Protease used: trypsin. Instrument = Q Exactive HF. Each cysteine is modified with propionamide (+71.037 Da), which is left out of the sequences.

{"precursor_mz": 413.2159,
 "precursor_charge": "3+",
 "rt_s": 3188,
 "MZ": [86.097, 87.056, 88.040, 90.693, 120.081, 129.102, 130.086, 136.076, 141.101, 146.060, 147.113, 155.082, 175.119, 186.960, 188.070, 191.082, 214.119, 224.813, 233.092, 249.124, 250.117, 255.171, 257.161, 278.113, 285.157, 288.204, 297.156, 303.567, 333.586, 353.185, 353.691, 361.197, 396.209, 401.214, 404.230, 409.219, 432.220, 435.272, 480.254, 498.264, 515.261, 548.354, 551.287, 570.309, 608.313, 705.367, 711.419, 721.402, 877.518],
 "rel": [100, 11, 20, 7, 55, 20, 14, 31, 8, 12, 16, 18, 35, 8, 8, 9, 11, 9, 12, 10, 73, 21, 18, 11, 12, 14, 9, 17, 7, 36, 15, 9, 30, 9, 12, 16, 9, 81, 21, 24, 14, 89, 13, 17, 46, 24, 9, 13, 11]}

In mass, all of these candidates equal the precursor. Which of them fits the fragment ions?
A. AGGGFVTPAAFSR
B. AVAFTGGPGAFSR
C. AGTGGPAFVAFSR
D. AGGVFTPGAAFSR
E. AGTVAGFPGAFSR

Best fit: D

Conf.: firm, 99%
Interpreted peaks:
175.119  y1
409.219  y3
480.254  y4
551.287  y5
608.313  y6
705.367  y7
353.185  y7++
285.157  b4
432.220  b5
515.261  b6-H2O
257.161  a4
404.230  a5
214.119  GGV internal
297.156  PGAA internal
120.081  immonium F